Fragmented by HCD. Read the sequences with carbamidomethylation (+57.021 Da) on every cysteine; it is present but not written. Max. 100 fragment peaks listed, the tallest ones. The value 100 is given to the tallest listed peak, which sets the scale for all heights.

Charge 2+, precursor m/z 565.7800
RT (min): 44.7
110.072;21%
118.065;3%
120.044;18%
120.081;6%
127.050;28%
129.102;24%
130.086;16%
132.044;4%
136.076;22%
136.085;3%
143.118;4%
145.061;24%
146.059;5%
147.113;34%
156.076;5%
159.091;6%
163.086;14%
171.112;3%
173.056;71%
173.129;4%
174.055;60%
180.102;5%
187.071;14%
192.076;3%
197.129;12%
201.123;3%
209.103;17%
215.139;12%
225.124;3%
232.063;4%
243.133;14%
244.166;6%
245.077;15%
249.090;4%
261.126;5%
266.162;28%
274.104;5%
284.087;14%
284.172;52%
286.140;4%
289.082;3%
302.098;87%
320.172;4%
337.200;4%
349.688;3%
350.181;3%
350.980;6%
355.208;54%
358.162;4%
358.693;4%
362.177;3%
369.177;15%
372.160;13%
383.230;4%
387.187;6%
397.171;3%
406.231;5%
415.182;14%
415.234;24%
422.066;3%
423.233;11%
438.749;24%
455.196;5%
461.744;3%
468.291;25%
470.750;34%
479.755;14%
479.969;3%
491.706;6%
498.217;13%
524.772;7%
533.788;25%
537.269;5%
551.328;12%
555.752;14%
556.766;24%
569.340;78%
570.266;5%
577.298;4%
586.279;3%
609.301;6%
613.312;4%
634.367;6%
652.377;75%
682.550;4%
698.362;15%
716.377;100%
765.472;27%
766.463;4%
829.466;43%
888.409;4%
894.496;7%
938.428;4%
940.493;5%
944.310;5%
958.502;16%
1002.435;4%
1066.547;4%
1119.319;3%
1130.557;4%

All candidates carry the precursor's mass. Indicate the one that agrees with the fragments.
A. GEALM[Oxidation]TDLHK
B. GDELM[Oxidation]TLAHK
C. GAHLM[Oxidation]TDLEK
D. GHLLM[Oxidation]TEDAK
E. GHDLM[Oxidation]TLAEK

Answer: B

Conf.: near certain, 99%
Explained peaks: imm H (110.072), y1-H2O (129.102), y1-NH3 (130.086), a2 (145.061), y1 (147.113), b2 (173.056), internal-TL-H2O (197.129), internal-AH (209.103), internal-TL (215.139), internal-EL-H2O (225.124), internal-EL (243.133), internal-DE (245.077), internal-M[Oxidation]T (249.090), internal-LM[Oxidation] (261.126), y2-H2O (266.162), a3 (274.104), b3-H2O (284.087), y2 (284.172), b3 (302.098), y3-H2O (337.200), y6-H2O^2+ (349.688), y6-NH3^2+ (350.181), y3 (355.208), internal-DEL (358.162), y6^2+ (358.693), internal-LM[Oxidation]T (362.177), a4 (387.187), b4-H2O (397.171), y7-H2O^2+ (406.231), b4 (415.182), y7^2+ (415.234), internal-TLAH (423.233), y4 (468.291), y8-H2O^2+ (470.750), y8^2+ (479.755), b5-CH4SO (498.217), y9^2+ (537.269), y5-H2O (551.328), y5 (569.340), y6-CH4SO (652.377), y6-H2O (698.362), y6 (716.377), y7 (829.466), y8-H2O (940.493), y8 (958.502), prec (1130.557)